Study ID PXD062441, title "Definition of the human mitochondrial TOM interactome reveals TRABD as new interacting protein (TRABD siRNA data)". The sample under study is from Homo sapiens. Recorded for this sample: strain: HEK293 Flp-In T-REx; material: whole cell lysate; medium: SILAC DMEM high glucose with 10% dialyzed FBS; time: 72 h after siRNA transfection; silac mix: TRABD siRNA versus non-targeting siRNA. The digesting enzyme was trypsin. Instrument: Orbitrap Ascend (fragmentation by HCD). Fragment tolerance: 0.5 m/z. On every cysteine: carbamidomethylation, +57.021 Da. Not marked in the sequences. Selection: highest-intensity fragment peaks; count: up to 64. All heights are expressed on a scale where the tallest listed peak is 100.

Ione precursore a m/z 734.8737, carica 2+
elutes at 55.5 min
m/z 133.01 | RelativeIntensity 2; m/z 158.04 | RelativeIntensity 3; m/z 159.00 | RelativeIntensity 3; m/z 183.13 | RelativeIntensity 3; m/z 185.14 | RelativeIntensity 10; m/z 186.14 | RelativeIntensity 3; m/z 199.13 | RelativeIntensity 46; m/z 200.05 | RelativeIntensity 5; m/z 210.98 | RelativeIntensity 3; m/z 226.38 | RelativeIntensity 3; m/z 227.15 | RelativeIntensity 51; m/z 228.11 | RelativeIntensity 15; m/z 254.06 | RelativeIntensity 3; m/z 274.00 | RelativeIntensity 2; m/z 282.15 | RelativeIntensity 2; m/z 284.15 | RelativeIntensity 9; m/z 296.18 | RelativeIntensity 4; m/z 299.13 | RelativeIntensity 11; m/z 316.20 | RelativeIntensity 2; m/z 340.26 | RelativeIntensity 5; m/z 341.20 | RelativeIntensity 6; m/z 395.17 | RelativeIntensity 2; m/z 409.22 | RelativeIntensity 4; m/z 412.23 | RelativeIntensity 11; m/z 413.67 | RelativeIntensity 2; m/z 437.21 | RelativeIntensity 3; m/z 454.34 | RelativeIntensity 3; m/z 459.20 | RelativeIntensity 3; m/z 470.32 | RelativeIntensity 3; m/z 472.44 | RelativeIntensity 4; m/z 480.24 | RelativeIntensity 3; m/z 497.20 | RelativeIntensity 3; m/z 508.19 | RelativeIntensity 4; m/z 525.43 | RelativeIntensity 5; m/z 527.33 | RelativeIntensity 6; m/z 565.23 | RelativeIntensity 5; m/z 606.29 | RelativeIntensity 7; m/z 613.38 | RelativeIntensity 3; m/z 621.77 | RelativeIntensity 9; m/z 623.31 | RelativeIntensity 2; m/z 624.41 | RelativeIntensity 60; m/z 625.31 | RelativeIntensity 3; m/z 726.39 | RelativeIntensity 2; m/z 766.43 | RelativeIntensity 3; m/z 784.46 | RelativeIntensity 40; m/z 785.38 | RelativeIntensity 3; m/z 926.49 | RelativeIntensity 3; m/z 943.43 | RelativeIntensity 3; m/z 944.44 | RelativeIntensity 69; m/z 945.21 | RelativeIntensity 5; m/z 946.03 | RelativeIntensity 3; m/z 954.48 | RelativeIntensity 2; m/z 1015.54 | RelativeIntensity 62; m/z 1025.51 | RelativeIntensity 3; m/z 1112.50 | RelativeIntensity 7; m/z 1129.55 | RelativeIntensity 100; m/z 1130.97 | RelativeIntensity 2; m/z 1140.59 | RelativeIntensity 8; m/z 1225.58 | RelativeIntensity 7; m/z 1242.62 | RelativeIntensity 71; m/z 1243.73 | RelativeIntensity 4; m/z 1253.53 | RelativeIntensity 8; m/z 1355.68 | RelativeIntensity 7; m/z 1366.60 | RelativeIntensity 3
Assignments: y1 at 185.14 | y2 at 284.15 | y3 at 470.32 | y4 at 527.33 | y5 at 624.41 | y6 at 784.46 | y7 at 944.44 | y8 at 1015.54 | y9 at 1129.55 | y9++ at 565.23 | y10 at 1242.62 | y10++ at 621.77 | y11 at 1355.68 | b2 at 227.15 | b3 at 340.26 | b4 at 454.34 | b5 at 525.43 | y5-H2O at 606.29 | y6-H2O at 766.43 | y9-NH3 at 1112.50 | y10-NH3 at 1225.58 | b4-NH3 at 437.21 | a2 at 199.13 | y5 isotope at 625.31 | y6 isotope at 785.38 | y10 isotope at 1243.73
Proposed sequence: ILLNACCPGWVR[+10.0083]
Posterior probability: 0.99
Not ruled out: none close
Modifications: a heavy SILAC label on R12
Chemical formula: C58[13C]6H103N15[15N]4O16S2
Monoisotopic mass: 1467.7354 Da
Precursor error: -1.8 ppm
Matched intensity: 79%
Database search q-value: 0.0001
Species: Homo sapiens
Precursor neutral mass: 1467.733 Da
Order not fixed by the main ion series: none